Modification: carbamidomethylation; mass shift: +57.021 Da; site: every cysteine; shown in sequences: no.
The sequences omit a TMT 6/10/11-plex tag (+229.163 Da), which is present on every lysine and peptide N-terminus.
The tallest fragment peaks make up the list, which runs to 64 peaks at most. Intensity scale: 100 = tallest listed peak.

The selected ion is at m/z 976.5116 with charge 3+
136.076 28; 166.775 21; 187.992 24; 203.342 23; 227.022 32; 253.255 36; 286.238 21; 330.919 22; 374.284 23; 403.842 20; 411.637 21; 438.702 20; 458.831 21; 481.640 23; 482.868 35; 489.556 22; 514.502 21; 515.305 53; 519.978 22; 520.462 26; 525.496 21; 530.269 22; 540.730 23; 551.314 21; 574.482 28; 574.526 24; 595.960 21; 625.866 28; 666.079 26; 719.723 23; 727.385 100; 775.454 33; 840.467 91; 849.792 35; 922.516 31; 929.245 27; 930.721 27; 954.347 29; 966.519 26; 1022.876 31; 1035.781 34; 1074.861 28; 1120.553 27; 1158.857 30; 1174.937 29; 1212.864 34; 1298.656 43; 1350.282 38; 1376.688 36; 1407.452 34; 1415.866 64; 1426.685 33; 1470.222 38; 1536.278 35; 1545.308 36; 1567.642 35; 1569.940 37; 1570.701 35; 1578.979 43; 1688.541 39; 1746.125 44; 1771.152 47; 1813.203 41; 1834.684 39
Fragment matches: 136.076 is Y immonium; 515.305 is b3; 727.385 is b5; 775.454 is y6; 840.467 is b6; 922.516 is y7; 1298.656 is y10
Best candidate: AVDPDLITGYNIQNFDFPYLINR (prob. 0.90)
Precursor error: +2.1 ppm; Explained intensity: 18%; Backbone bonds with an ion: 6 of 22; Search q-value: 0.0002; Source protein: DNA polymerase (MGAL_10B060659, A0A8B6BZI3); Position in protein: 26-48; Protein's organism: Mytilus galloprovincialis

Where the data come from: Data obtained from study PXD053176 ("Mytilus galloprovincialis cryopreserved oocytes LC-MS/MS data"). Sample origin: Mytilus galloprovincialis. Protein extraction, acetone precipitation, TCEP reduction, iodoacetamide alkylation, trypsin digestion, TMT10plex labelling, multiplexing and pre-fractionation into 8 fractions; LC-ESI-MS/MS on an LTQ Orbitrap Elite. Sample details: material: oocytes; multiplexed conditions: seawater control, DMSO 1.5 M, ethylene glycol 1.5 M, each cryoprotectant with flash freezing or monitored slow freezing; fraction: 6. The enzyme used for digestion was trypsin. Measured on LTQ Orbitrap Elite.